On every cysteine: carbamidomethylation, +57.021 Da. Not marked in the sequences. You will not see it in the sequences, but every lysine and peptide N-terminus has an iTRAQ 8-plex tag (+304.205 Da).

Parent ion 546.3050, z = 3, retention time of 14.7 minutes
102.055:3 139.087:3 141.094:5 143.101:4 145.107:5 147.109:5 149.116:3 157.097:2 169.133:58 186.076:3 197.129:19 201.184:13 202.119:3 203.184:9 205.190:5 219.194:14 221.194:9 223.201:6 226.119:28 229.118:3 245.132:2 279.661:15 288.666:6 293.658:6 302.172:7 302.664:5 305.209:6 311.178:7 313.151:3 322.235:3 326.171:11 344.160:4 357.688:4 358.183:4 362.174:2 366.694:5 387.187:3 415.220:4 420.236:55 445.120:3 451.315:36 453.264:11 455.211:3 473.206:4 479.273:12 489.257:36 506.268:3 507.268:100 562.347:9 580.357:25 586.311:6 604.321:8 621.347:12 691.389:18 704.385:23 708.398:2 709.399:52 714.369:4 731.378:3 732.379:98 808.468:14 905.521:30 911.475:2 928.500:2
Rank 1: DSPQPVEEK
Estimated probability: 0.99
Could also be: none close
Precursor mass error: +0.2 ppm
Bond coverage: 8 of 8
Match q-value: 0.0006
Assigned peaks: 451.32 = y1; 580.36 = y2; 709.40 = y3; 808.47 = y4; 905.52 = y5; 453.26 = y5(2+); 420.24 = b1; 507.27 = b2; 604.32 = b3; 732.38 = b4; 928.50 = b6; 562.35 = y2-H2O; 691.39 = y3-H2O; 489.26 = b2-H2O; 586.31 = b3-H2O; 714.37 = b4-H2O; 911.48 = b6-NH3; 479.27 = a2; 704.39 = a4; 169.13 = int. PV-CO; 197.13 = int. PV; 226.12 = int. PQ; 229.12 = int. VE; 313.15 = int. SPQ; 326.17 = int. PVE; 455.21 = int. PVEE; 102.06 = Imm-E; 305.21 = tag ion

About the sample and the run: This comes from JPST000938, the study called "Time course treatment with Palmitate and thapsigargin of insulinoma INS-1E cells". Sampled organism(s): Rattus rattus. Digestion: trypsin. Mass spectrometer LTQ Orbitrap Velos, fragmentation HCD.